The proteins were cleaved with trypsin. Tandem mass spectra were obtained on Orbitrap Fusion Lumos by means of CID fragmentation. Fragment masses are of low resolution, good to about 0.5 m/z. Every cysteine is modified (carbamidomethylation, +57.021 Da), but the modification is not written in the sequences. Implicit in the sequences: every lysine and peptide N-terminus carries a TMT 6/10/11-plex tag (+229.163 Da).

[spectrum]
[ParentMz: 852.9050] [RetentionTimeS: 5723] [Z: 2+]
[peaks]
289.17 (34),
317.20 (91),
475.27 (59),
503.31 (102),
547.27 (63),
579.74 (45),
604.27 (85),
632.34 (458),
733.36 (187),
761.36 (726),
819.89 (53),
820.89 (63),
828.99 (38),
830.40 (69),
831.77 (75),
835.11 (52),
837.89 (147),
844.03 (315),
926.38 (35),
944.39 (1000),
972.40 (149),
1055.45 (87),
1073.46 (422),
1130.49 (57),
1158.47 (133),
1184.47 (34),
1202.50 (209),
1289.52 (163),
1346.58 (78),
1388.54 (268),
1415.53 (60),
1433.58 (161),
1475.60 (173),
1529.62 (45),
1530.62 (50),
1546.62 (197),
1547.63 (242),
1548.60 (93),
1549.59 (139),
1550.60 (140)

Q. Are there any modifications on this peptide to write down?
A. Negative.

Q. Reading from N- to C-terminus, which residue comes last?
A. Residue: arginine (R).

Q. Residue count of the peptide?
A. Residue count: 12.

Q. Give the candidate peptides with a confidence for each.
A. SWEEPNWMGSPR 0.99

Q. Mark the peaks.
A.
- y8, 944.39
- b4, 761.36
- b3, 632.34
- y9, 1073.46
- precursor-H2O 2+, 844.03
- y11, 1388.54
- y10, 1202.50
- y6, 733.36
- b8, 1289.52
- b10, 1433.58
- b6, 972.40
- b7, 1158.47
- b2, 503.31
- b1, 317.20
- y9-H2O, 1055.45
- a3, 604.27
- b9, 1346.58
- y5, 547.27
- b10-H2O, 1415.53
- a2, 475.27
- a7, 1130.49
- b11, 1530.62
- y8-H2O, 926.38
- y10-H2O, 1184.47
- a1, 289.17

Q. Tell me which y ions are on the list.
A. y5, y6, y8, y9, y10 and y11.